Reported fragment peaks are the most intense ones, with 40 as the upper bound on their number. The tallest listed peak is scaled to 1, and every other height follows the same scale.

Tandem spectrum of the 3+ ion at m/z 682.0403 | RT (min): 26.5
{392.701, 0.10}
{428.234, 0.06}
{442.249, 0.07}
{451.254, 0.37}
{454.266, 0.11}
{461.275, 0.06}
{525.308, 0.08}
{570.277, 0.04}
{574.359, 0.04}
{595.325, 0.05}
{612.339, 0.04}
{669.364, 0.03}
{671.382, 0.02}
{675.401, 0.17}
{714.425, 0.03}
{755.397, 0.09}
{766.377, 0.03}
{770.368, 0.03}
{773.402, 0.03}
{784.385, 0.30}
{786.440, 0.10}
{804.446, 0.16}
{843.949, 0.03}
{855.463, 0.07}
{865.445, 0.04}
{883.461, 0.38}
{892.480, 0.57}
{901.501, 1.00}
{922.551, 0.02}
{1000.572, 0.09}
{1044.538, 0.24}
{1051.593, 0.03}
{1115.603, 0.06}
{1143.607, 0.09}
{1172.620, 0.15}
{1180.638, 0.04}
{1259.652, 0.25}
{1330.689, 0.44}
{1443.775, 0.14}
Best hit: unidentified

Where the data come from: Organism: Arabidopsis thaliana. Conditions of this sample: material: rosette leaf, StrepTactin affinity eluate. The proteins had been digested by trypsin. The experiment used Q Exactive as its mass spectrometer.